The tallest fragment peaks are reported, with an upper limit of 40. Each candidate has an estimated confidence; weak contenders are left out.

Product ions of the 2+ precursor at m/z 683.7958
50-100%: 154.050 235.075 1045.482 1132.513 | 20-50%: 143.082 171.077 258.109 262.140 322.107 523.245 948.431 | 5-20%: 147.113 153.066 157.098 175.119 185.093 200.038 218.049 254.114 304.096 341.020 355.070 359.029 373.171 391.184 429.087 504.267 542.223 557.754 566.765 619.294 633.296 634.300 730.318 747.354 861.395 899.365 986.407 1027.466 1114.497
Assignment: SM(ox)SPSNQDLEDK
Match confidence: 99%
Error: +3.8 ppm | Bonds covered: 10 of 11 | Peptide ends: one end was not made by the enzyme | Stretches of unproven order: S1-M2
Interpreted peaks:
147.113  y1+
262.140  y2+
391.184  y3+
504.267  y4+
619.294  y5+
747.354  y6+
861.395  y7+
948.431  y8+
1045.482  y9+
523.245  y9++
1132.513  y10+
566.765  y10++
235.075  b2+
322.107  b3+
373.171  y3-H2O+
1027.466  y9-H2O+
1114.497  y10-H2O+
557.754  y10-H2O++
171.077  b2-CH4SO+
258.109  b3-CH4SO+
304.096  b3-H2O+
157.098  SP-CO internal
185.093  SP internal
542.223  PSNQD internal

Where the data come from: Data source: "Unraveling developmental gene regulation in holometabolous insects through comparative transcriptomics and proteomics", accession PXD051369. The sample was sourced from Bombyx mori. Sample details: material: whole animal; time: egg, freshly laid (white); stage: egg. The proteins had been digested by trypsin. MS instrument: Orbitrap Exploris 480 | fragmentation: HCD.